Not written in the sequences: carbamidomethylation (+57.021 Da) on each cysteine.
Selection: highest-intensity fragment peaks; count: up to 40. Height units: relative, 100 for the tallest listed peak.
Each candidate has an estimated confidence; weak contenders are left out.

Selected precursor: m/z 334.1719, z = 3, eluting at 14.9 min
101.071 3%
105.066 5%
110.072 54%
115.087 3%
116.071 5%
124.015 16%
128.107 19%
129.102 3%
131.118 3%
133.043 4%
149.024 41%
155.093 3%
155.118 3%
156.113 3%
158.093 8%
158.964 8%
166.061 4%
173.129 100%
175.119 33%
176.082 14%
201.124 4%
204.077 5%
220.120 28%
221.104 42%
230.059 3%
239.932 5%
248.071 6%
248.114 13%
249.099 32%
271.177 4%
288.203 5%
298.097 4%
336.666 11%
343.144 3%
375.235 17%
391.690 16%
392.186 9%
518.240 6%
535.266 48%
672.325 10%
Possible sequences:
#1 SIQHCSIR, 0.99
Monoisotopic mass: 999.4920 Da; Precursor mass error: +1.9 ppm; Cleavages seen: 6 of 7; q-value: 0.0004; Protein: Fibrillin-1 (Fbn1, Q61554); Residues: 115-122; Measured neutral mass: 999.494 Da; Stretches of unproven order: S1-I2
Annotated peaks: y1+ at 175.119, y2+ at 288.203, y3+ at 375.235, y4+ at 535.266, y5+ at 672.325, y5++ at 336.666, b2+ at 201.124, y1-NH3+ at 158.093, y2-NH3+ at 271.177, y4-NH3+ at 518.240, y6-H2O++ at 391.690, y6-NH3++ at 392.186, a2+ at 173.129, int(CS-H2O) at 230.059, int(CS) at 248.071, int(HC) at 298.097, immonium Q at 101.071, immonium H at 110.072, immonium C(cam) at 133.043

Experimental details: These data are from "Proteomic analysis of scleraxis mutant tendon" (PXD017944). Species: Mus musculus. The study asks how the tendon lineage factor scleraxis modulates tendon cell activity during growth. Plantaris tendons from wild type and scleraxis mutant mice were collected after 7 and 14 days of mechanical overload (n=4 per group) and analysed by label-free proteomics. The sample: material: plantaris tendon; genotype: scleraxis mutant; treatment: mechanical overload; time: 7 days overload; extract: 4 M guanidine-HCl soluble fraction. Digest: trypsin. Source instrument: Q Exactive.